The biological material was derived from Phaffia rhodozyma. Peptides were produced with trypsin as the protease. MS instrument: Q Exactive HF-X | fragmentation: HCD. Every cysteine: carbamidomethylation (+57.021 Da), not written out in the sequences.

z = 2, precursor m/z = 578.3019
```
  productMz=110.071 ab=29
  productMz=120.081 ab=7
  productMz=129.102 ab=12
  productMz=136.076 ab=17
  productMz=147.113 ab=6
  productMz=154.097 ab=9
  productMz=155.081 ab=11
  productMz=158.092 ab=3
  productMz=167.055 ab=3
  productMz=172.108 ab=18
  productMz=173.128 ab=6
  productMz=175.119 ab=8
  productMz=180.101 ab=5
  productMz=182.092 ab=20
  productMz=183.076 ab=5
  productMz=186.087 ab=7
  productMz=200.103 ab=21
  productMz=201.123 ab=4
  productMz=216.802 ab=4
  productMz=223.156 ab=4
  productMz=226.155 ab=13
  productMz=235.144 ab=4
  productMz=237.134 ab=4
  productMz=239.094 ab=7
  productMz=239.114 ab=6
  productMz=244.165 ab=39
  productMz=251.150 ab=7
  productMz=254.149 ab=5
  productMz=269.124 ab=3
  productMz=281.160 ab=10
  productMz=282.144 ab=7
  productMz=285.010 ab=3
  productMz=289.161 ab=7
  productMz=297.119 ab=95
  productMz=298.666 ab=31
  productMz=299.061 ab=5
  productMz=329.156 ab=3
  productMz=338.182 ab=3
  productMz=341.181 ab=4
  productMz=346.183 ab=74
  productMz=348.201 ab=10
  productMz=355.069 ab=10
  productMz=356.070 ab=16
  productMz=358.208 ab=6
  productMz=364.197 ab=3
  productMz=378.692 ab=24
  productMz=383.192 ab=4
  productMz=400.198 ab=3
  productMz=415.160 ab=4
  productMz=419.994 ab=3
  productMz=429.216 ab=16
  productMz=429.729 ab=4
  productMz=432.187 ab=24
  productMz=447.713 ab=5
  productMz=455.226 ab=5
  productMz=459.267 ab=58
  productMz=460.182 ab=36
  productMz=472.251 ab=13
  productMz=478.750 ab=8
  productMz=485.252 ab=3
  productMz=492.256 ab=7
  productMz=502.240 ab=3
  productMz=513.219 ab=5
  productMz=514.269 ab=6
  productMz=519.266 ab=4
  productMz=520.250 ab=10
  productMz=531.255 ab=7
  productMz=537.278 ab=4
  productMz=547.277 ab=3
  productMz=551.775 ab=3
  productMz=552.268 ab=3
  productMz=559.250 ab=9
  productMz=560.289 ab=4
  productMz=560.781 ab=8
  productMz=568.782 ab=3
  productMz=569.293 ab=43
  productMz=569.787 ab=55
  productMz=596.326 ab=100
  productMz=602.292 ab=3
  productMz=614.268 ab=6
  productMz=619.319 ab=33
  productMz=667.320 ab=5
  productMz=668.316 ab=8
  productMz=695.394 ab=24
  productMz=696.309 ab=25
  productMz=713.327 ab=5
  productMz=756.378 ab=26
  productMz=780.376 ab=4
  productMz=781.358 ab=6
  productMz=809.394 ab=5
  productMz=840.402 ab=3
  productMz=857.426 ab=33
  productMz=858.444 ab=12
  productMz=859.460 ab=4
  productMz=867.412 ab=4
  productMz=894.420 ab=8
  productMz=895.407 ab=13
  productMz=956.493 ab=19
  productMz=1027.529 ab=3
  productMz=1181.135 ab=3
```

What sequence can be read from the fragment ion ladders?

A precursor at m/z 578.3019 with charge 2+ means a neutral mass of 1154.589 Da.

The y series goes from the C-terminus, and its starting value is water plus a proton (19.018):
y1 147.113: +128.095 = K
y2 244.165: +97.052 = P
y3 358.208: +114.043 = N
y4 472.251: +114.043 = N
y5 619.319: +147.068 = F
y6 756.378: +137.059 = H
y7 857.426: +101.048 = T
y8 956.493: +99.067 = V
y9 1027.529: +71.036 = A
From the last y ion up to MH+: 128.07 = Q

b ions, from the N-terminus, starting at a proton (1.007):
b2 200.103: +199.096 = perhaps A + Q (order unknown)
b? 537.278: +337.175 = an unresolved gap

The matched sequence, QAVTHFNNPK, has a theoretical mass of 1154.583 Da.

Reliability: 99%
What each peak is: 147.113 y1 +K; 244.165 y2 +P; 358.208 y3 +N; 472.251 y4 +N; 619.319 y5 +F; 756.378 y6 +H; 378.692 y6^2; 857.426 y7 +T; 429.216 y7^2; 956.493 y8 +V; 478.750 y8^2; 1027.529 y9 +A; 514.269 y9^2; 200.103 b2 +QA; 537.278 b5 +VTH; 129.102 y1-H2O; 226.155 y2-H2O; 341.181 y3-NH3; 455.226 y4-NH3; 602.292 y5-NH3; 840.402 y7-NH3; 182.092 b2-H2O; 183.076 b2-NH3; 281.160 b3-H2O; 282.144 b3-NH3; 383.192 b4-NH3; 519.266 b5-H2O; 520.250 b5-NH3; 667.320 b6-NH3; 780.376 b7-H2O; 781.358 b7-NH3; 894.420 b8-H2O; 895.407 b8-NH3; 447.713 b8-H2O^2; 172.108 a2; 569.293 prec-H2O^2; 569.787 prec-NH3^2; 338.182 internal VTH; 485.252 internal VTHF; 513.219 internal HFNN; 110.071 H immonium; 120.081 F immonium